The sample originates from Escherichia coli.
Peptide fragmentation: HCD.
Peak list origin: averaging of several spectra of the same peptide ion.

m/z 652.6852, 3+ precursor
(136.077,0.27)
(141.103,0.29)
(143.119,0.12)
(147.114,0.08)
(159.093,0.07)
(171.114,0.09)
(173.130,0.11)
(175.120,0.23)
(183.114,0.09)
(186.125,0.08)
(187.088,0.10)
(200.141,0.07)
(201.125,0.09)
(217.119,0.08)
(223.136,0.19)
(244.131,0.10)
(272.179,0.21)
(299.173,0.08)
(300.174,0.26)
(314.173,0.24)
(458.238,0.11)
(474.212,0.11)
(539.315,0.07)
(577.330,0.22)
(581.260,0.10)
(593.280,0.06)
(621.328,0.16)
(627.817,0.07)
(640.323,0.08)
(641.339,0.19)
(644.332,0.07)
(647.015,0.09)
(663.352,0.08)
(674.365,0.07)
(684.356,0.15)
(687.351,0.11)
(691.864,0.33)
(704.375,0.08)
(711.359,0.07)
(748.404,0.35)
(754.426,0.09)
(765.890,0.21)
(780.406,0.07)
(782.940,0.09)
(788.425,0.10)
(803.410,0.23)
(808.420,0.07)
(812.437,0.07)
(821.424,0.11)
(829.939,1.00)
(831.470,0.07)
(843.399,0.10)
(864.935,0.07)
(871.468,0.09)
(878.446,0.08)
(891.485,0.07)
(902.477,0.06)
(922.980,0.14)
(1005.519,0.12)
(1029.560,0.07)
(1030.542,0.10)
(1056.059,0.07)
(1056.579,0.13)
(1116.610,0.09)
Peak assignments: y1+ = 175.120, y3++ = 223.136, b5-H2O++ = 300.174, y10++ = 577.330, y5-NH3+ = 640.323, precursor-NH3+++ = 647.015, y6-NH3+ = 711.359, b7+ = 803.410, y14++ = 808.420, b16++ = 891.485, b8+ = 902.477, b9+ = 1030.542
Candidate sequences: {"ALREFADVQVVAPDRNR": "fairly confident"}
Modified residues: none | Molecular formula: C84H138N28O26 | From protein: 5'/3'-nucleotidase SurE (surE, P0A840) | Species: Escherichia coli